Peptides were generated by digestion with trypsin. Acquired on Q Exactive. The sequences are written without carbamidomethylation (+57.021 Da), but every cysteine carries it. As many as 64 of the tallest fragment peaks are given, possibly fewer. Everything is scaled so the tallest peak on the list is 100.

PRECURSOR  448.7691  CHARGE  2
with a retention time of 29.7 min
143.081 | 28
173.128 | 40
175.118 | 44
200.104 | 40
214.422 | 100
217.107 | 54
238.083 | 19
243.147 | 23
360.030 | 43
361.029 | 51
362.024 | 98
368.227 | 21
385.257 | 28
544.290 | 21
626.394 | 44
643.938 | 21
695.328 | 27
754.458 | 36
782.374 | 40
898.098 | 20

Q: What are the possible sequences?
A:
1. AAGAAGIPIR (0.99)

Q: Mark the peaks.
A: {"175.118": "y1", "385.257": "y3", "626.394": "y6", "754.458": "y8", "143.081": "b2", "200.104": "b3", "368.227": "y3-NH3"}